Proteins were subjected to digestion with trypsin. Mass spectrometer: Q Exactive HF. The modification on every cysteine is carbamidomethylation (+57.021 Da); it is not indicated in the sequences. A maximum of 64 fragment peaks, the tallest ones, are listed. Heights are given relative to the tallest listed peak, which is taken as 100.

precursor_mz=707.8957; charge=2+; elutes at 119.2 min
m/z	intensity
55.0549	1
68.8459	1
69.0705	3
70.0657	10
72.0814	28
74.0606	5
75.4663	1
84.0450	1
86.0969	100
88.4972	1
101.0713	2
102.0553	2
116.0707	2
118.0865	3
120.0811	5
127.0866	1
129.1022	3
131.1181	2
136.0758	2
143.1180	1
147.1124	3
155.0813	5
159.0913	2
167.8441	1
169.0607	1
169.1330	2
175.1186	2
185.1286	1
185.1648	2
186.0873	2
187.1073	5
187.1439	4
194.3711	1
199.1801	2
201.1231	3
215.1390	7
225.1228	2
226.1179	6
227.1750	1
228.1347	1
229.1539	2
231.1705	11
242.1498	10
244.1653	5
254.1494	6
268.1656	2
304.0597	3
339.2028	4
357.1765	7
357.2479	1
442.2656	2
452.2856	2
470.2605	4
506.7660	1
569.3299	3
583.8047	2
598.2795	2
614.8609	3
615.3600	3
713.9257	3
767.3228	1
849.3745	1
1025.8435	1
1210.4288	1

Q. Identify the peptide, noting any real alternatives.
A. LQDIVNTEVATIV (prob. 98%)

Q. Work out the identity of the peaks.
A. imm(V) = 72.08, imm(T) = 74.06, imm(E-H2O) = 84.05, imm(L/I) = 86.10, imm(Q) = 101.07, imm(E) = 102.06, y1 = 118.09, internal TI-CO = 187.14, internal TI = 215.14, b2-NH3 = 225.12, y2 = 231.17, b2 = 242.15, b3 = 357.18, a4 = 442.27, b4 = 470.26, b5 = 569.33

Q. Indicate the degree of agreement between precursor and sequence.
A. Theoretical m/z 707.8930; mass error +3.8 ppm.

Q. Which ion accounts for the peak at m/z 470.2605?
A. Ion b4 is the peak at m/z 470.2605: the first 4 residues (LQDI), charge 1+.

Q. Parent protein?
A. Ca3427-like PBP 2 domain-containing protein (CNAG_04749, J9W0B9), residues 281 to 293.